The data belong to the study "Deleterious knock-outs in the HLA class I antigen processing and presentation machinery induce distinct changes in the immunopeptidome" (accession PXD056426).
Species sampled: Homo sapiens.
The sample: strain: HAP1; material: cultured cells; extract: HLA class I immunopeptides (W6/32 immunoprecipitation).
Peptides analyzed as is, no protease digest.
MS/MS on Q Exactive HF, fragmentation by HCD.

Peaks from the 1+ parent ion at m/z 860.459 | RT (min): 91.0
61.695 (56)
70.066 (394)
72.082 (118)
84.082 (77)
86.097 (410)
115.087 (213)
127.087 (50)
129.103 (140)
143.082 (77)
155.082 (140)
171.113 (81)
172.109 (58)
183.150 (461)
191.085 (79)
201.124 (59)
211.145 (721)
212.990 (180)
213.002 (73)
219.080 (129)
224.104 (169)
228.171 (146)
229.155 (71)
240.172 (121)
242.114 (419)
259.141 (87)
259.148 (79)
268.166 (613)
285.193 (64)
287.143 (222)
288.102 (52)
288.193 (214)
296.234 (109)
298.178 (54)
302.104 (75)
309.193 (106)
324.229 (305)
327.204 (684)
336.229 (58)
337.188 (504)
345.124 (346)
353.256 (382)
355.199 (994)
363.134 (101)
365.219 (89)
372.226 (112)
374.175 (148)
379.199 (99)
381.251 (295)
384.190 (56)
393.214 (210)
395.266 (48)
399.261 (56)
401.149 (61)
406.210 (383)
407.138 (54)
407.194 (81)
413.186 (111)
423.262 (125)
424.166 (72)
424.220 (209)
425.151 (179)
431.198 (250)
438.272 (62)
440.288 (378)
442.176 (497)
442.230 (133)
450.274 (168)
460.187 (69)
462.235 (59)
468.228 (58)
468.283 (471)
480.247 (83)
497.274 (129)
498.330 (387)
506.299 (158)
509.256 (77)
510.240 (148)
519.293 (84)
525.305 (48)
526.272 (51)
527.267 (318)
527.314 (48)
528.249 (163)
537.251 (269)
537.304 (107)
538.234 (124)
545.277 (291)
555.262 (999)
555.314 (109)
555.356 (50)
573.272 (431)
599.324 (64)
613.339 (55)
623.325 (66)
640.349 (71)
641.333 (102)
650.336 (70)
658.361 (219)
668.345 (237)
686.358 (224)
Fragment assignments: 288.19 y3 +IGV, 498.33 y5 +PL, 555.36 y6 +G, 219.08 b2 +SM, 363.13 b4 +SG, 460.19 b5 +P, 573.27 b6 +L, 686.36 b7 +I, 345.12 b4-H2O, 442.18 b5-H2O, 555.26 b6-H2O, 668.35 b7-H2O, 191.09 a2, 545.28 a6, 658.36 a7, 224.10 internal SGP-H2O, 242.11 internal SGP, 268.17 internal GPL, 324.23 internal PLI, 355.20 internal SGPL, 381.25 internal GPLI, 70.07 immonium P, 72.08 immonium V, 86.10 immonium L/I
Putative IDs: {"SMSGPLIGV": "confident"}
Chemical formula: C37H65N9O12S; Theoretical neutral mass: 859.4473 Da; Intensity explained: 42%; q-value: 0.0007